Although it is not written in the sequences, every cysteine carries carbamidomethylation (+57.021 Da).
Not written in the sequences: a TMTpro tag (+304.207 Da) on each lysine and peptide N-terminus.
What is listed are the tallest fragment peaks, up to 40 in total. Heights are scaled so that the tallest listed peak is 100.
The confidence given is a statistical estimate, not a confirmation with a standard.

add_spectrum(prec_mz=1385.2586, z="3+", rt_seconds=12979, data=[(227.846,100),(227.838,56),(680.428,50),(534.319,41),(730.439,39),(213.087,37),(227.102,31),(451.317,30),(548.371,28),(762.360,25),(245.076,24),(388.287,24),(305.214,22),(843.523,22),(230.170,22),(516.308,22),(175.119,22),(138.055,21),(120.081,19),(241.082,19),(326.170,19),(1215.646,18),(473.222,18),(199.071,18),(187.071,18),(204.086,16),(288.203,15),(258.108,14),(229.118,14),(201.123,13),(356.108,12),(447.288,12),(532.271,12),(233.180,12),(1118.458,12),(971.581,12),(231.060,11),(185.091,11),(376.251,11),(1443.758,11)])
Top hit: AASPVLQEDIDIEGVQS(+79.97)EGQDNGAEDS(+79.97)GDTEDELR isolated at M+1, probability 0.80; else AASPVLQEDIDIEGVQS(+79.97)EGQDN(+0.98)GAEDS(+79.97)GDTEDELR, probability 0.05; else other, probability 0.15
Assigned peaks (top candidate): [(175.119, "y1"), (288.203, "y2"), (532.271, "y4"), (762.360, "y6"), (376.251, "b1"), (447.288, "b2"), (534.319, "b3"), (730.439, "b5"), (843.523, "b6"), (971.581, "b7"), (1215.646, "b9"), (1443.758, "b11"), (1118.458, "y10-98"), (516.308, "b3-18"), (258.108, "internal-GAE"), (305.214, "intact tag")]

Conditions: Source species: Homo sapiens. Digestion: trypsin. Note that fragmentation was by HCD.